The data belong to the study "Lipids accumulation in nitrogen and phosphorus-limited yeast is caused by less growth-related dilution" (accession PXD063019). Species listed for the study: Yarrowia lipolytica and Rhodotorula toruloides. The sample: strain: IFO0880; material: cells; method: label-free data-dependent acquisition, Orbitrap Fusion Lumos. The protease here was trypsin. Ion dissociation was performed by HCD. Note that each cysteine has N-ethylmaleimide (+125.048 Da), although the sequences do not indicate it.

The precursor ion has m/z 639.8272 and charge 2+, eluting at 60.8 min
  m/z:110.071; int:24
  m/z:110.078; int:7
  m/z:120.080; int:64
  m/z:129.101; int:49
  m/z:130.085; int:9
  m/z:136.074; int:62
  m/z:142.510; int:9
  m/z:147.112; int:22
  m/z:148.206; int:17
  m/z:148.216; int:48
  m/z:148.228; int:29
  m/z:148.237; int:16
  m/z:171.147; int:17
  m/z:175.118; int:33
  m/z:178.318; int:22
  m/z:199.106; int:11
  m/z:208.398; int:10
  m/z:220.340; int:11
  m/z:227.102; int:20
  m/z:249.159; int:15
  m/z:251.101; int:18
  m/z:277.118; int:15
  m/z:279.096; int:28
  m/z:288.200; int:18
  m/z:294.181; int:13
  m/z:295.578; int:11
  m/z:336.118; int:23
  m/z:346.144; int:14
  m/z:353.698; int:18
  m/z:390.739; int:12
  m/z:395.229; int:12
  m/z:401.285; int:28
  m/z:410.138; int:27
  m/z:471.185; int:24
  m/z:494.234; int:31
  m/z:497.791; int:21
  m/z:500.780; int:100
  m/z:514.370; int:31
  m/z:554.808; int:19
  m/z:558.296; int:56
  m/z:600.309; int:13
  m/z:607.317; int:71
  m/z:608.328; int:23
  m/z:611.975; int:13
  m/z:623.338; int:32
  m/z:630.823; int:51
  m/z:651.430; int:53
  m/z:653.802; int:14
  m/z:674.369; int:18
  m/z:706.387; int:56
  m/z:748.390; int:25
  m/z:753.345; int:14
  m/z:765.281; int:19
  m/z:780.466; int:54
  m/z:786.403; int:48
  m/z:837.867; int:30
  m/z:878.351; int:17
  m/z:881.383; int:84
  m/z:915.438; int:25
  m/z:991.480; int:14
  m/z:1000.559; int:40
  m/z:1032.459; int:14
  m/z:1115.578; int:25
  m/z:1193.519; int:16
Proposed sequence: YDGYEHILLR (secure)
Formula: C59H87N15O17
Share of listed intensity explained: 39%
Bond coverage: 9 of 9
Cleavage: one end was not made by the enzyme
Identified fragments:
110.07,imm. H
136.07,imm. Y
175.12,y1
251.10,a2
279.10,b2
288.20,y2
336.12,b3
390.74,y6++
401.29,y3
500.78,y8++
514.37,y4
558.30,y9++
630.82,prec-H2O++
651.43,y5
765.28,b6
780.47,y6
878.35,b7
1000.56,y8
1115.58,y9